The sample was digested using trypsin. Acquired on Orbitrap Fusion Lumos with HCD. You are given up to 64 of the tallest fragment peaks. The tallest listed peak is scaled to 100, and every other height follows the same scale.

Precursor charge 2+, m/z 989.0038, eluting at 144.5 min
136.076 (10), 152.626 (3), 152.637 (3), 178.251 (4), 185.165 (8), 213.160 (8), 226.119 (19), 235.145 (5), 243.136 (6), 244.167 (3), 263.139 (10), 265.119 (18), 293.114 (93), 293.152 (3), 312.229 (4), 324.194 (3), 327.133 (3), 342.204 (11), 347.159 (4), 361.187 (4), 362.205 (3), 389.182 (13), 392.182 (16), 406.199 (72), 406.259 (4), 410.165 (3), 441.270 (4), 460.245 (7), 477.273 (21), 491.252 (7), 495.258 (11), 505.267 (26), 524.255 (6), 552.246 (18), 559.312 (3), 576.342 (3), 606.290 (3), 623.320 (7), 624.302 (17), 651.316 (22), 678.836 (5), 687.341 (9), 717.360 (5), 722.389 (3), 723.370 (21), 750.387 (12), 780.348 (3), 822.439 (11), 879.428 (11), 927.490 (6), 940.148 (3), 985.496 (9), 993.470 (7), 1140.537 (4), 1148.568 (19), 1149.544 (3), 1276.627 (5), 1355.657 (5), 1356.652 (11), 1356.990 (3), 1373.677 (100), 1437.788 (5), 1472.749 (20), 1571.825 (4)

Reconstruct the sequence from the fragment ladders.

Precursor m/z = 989.0038, charge = 2+, neutral mass = 1975.993 Da.

y ions read from the C-terminal end; the starting point is water plus a proton (19.018):
y ion 495.258: +476.240 = an unresolved gap
y ion 624.302: +129.044 = E
y ion 723.370: +99.068 = V
y ion 822.439: +99.069 = V
y ion 985.496: +163.057 = Y
y ion 1148.568: +163.072 = Y
y ion 1276.627: +128.059 = Q
y ion 1373.677: +97.050 = P
y ion 1472.749: +99.072 = V
y ion 1571.825: +99.076 = V
The gap from the last y ion to the whole peptide (MH+) is 405.18, which corresponds to an unresolved gap

From a start of one proton (1.007), the b ions read from the N-terminal end:
b2 293.114: +292.107 = possibly E + Y
b3 406.199: +113.085 = L/I
b4 505.267: +99.068 = V

Partial sequence: {292.107}LVVPQYYVVE{476.240}. L = Leu or Ile.

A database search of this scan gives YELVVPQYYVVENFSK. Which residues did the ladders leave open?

YE weighs 292.106, for the gap of 292.107.
NFSK weighs 476.238, for the gap of 476.240.
Calculated mass 1975.993 Da; observed 1975.993 Da.

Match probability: 99%
Marked peaks: 1373.677 y11; 293.114 b2; 406.199 b3; 505.267 b4; 651.316 int. PQYYV; 723.370 y6; 477.273 a4; 1472.749 y12; 1148.568 y9; 226.119 int. PQ; 265.119 a2; 552.246 int. PQYY; 624.302 y5; 389.182 int. PQY; 750.387 int. PQYYVV; 342.204 int. ELV; 822.439 y7; 1356.652 y11-17; 495.258 y4; 136.076 imm Y; 263.139 int. YV; 985.496 y8; 687.341 y11^2+; 213.160 int. LV; 185.165 int. LV-28; 491.252 int. YVVE; 243.136 int. EL; 1355.657 y11-18; 1276.627 y10; 678.836 y11-17^2+; 235.145 int. YV-28; 1571.825 y13; 441.270 int. ELVV; 312.229 int. LVV; 606.290 y5-18; 324.194 int. ELV-18; 327.133 int. YY